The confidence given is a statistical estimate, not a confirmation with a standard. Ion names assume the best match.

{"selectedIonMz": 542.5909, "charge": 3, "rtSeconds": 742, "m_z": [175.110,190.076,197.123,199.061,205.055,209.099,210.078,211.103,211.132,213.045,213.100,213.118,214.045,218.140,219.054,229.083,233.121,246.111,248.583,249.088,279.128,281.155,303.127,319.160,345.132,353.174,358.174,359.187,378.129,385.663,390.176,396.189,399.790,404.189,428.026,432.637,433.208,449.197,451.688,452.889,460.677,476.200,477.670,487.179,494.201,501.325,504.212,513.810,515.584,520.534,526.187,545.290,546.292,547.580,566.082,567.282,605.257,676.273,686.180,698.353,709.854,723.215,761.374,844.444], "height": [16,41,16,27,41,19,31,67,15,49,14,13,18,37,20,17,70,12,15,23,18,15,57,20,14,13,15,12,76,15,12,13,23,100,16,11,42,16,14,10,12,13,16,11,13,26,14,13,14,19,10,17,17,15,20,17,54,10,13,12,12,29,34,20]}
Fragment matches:
- 378.129: b3
- 605.257: b5
- 433.208: y4
- 761.374: y7
- 249.088: b2
- 546.292: y5
- 358.174: y3-H2O
Match: TM(+15.99)EVQPYNTIGNSR, probability 0.90
Calculated mass: 1624.7515 Da; Explained intensity: 17%; Bond coverage: 6 of 13; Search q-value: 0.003

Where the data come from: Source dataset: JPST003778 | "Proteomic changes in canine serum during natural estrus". Sample conditions: organism: Canis lupus familiaris; material: serum. Peptides were generated by digestion with trypsin.